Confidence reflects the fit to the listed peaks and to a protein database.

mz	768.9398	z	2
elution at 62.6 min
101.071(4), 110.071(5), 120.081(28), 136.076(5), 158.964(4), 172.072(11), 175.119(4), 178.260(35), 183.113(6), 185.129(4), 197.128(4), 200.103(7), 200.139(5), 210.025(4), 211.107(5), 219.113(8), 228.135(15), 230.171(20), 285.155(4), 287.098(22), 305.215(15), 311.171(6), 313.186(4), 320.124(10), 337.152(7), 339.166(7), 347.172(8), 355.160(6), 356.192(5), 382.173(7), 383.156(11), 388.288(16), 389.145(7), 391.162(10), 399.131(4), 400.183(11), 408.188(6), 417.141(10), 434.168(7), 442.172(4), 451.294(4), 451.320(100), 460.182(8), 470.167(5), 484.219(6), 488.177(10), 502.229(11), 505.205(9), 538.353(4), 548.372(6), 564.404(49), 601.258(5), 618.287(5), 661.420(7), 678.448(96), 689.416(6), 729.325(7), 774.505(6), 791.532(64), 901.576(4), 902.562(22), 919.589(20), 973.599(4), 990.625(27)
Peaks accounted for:
451.32 → y1 +K(tmtpro)
564.40 → y2 +L
678.45 → y3 +N
791.53 → y4 +L
919.59 → y5 +Q
990.63 → y6 +A
228.14 → b2 +LN
285.16 → b3 +G
400.18 → b4 +D
618.29 → b6 +FA
661.42 → y3-NH3
774.51 → y4-NH3
902.56 → y5-NH3
973.60 → y6-NH3
211.11 → b2-NH3
382.17 → b4-H2O
383.16 → b4-NH3
601.26 → b6-NH3
729.33 → b7-NH3
200.14 → a2
172.07 → NG internal
200.10 → AQ internal
219.11 → FA internal
287.10 → NGD internal
313.19 → AQL internal
320.12 → GDF internal
347.17 → FAQ internal
356.19 → QLN internal
391.16 → GDFA internal
434.17 → NGDF internal
101.07 → imm Q
120.08 → imm F
305.22 → intact tag
Candidate: LNGDFAQLNLK(tmtpro) (almost certain, 99%)
Modifications: a TMTpro tag on K11 | Theoretical neutral mass: 1535.8632 Da | Precursor mass error: +1.2 ppm | Source protein: Cadherin-2 (Cdh2, P15116) | Residues: 657-667 | Species: Mus musculus

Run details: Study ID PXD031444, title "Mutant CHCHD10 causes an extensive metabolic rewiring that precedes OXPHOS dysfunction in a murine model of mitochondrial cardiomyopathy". Derived from Mus musculus. Protein digestion was performed with trypsin. Instrument: Orbitrap Fusion Lumos; fragmentation: HCD.